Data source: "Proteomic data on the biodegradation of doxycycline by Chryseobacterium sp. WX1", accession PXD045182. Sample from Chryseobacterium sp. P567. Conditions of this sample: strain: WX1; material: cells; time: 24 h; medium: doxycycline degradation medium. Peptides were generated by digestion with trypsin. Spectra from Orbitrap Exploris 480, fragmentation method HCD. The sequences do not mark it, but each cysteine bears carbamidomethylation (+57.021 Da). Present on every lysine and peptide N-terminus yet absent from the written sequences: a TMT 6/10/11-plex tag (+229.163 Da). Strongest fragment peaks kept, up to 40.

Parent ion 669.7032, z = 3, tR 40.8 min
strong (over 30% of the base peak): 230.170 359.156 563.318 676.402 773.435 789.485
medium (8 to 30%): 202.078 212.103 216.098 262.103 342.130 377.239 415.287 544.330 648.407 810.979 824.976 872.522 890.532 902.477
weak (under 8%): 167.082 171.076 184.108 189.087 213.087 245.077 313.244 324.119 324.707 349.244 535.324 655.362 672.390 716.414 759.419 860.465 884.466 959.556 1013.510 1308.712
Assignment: FWLITSQEGKPNE
Confidence in the match: 99%
Chemical formula: C87[13C]8H145N19[15N]2O26
Calculated mass: 2006.0879 Da
Bond coverage: 10 of 12
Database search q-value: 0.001
Observed mass: 2006.088 Da
Fragment matches: 171.076 [internal TS-H2O] | 184.108 [internal PN-CO] | 189.087 [internal TS] | 212.103 [internal PN] | 216.098 [internal SQ] | 230.170 [whole tag] | 245.077 [y(2)-NH3] | 262.103 [y(2)] | 342.130 [y(3)-NH3] | 349.244 [a(1)] | 359.156 [y(3)] | 377.239 [b(1)] | 415.287 [internal GK] | 535.324 [a(2)] | 544.330 [internal EGK] | 563.318 [b(2)] | 648.407 [a(3)] | 672.390 [internal QEGK] | 676.402 [b(3)] | 716.414 [y(4)] | 773.435 [y(5)] | 789.485 [b(4)] | 824.976 [b(10)++] | 872.522 [b(5)-H2O] | 884.466 [y(6)-H2O] | 890.532 [b(5)] | 902.477 [y(6)] | 959.556 [b(6)-H2O] | 1013.510 [y(7)-NH3]